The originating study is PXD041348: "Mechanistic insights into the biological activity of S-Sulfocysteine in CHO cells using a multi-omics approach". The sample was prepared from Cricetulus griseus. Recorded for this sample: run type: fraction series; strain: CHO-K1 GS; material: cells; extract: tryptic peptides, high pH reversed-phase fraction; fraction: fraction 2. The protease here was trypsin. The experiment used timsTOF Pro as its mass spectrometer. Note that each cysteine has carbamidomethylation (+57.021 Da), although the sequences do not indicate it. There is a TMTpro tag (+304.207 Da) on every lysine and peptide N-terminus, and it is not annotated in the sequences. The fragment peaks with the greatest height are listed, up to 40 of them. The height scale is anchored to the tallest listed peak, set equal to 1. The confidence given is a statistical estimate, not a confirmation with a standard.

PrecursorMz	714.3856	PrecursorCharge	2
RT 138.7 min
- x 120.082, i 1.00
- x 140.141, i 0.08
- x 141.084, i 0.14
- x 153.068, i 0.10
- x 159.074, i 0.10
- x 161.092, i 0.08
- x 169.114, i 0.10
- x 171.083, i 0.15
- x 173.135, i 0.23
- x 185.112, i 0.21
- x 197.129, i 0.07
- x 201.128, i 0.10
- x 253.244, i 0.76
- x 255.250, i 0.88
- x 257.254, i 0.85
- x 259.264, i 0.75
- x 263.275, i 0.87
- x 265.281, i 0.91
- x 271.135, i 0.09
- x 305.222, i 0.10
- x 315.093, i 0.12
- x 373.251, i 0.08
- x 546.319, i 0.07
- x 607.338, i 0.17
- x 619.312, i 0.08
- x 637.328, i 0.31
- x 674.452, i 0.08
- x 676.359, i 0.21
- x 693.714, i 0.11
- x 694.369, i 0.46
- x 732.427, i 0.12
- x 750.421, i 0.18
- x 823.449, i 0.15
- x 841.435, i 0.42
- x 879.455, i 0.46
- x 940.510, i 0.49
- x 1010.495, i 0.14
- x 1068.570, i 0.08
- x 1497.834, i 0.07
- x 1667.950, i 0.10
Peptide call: SSQSFVQLDL
ID confidence: 99%
Modifications: only the fixed ones
Elemental formula: C57[13C]7H103N13[15N]2O21
Calculated monoisotopic mass: 1426.7628 Da
Precursor mass error: -4.3 ppm
Explained intensity: 25%
Backbone bonds with an ion: 5 of 9
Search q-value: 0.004
Measured neutral mass: 1426.757 Da
Termini: one end was not made by the enzyme
Residues whose order the peaks leave open: S1-Q3, L8-L10
What each peak is: Imm-F 120.08, b3 607.34, b4-H2O 676.36, b4 694.37, b5 841.44, b6 940.51, b7 1068.57